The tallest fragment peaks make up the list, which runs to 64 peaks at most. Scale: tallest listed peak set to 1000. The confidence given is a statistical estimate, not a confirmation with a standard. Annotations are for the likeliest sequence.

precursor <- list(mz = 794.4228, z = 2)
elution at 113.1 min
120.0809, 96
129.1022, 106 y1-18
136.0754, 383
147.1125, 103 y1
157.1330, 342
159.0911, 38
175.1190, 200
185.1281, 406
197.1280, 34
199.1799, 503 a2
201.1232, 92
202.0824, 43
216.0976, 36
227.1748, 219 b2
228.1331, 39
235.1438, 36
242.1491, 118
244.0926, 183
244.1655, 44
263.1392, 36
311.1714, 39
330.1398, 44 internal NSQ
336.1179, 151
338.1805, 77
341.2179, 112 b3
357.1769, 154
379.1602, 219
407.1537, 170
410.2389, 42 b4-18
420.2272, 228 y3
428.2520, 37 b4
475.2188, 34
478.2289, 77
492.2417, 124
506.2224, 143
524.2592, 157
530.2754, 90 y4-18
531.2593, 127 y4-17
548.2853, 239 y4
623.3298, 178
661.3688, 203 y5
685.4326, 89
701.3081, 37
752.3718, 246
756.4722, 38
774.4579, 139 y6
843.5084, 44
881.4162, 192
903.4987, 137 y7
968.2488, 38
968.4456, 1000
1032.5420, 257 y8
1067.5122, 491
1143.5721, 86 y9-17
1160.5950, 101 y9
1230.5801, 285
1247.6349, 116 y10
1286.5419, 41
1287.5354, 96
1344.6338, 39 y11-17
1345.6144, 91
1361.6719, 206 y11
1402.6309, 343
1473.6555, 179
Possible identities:
- LINSQEELIQC[Carbamidomethyl]LK - 99%
PTMs: carbamidomethylation on C11
Precursor error: -1.7 ppm
Matched intensity: 31%
Cleavages seen: 10 of 12
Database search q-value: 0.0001
Source protein: Kinesin-like protein KIF21B (Kif21b, Q9QXL1)
Residues: 193-205
Protein's organism: Mus musculus
Precursor neutral mass: 1586.831 Da
Likely also present: IAGDYVSEEVWYR [z=2] - 175.1190 [y1]; 185.1281 [b2]; 242.1491 [b3]; 338.1805 [y2]; 357.1769 [b4]; 524.2592 [y3]; 623.3298 [y4]; 752.3718 [y5]; 881.4162 [y6]; 968.4456 [y7]; 1067.5122 [y8]; 1230.5801 [y9]; 1402.6309 [y11]; 1473.6555 [y12]

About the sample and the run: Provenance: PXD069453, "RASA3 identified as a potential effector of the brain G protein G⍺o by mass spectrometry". Origin (species): Mus musculus. Sample details: material: whole brain lysate immunoprecipitate; treatment: anti-Gαo IP, GDP; dose: 100 µM nucleotide; extract: gel plug in-gel tryptic digest. Protein cleavage by trypsin. Mass spectrometer used: Q Exactive Plus.